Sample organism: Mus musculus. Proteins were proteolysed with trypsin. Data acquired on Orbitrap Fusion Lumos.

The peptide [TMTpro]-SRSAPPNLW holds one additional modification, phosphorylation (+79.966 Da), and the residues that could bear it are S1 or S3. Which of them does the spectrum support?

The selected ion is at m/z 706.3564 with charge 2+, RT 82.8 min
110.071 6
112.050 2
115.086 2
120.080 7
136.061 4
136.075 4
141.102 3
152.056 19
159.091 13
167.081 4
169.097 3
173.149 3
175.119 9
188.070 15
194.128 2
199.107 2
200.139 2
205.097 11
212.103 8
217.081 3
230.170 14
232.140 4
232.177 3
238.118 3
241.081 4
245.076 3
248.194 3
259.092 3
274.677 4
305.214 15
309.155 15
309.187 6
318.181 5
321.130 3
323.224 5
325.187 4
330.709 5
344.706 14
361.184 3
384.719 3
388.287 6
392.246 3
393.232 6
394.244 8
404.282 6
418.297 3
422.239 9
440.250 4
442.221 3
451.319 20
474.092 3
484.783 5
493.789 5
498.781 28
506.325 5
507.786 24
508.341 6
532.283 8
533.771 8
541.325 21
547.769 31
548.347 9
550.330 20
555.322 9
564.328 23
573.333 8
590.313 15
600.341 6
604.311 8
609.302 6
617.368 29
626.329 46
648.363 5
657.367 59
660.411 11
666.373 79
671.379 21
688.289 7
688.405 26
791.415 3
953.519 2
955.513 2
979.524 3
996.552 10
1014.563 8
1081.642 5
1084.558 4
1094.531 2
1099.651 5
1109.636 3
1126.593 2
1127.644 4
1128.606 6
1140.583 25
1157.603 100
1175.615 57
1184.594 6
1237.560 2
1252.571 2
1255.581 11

Assigned site S3: [TMTpro]-SRS[Phospho]APPNLW. There is a fit between b1 at 392.246 and b2 at 548.347 and S3, and none between b1 at 392.246 and b2 at 548.347 and S1.

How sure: high
Peak annotations:
* 159.091 = imm W
* 205.097 = y1
* 305.214 = tag ion
* 309.155 = int(PPN)
* 318.181 = y2
* 325.187 = int(PNL)
* 344.706 = b4-H3PO4 2+
* 392.246 = b1
* 393.232 = b5-H3PO4 2+
* 422.239 = int(PPNL)
* 442.221 = b5 2+
* 498.781 = b7-H3PO4 2+
* 547.769 = b7 2+
* 548.347 = b2
* 555.322 = b8-H3PO4 2+
* 604.311 = b8 2+
* 609.302 = y5-NH3
* 617.368 = b3-H3PO4
* 626.329 = y5
* 657.367 = precursor-H3PO4 2+
* 688.405 = b4-H3PO4
* 996.552 = b7-H3PO4
* 1094.531 = b7
* 1109.636 = b8-H3PO4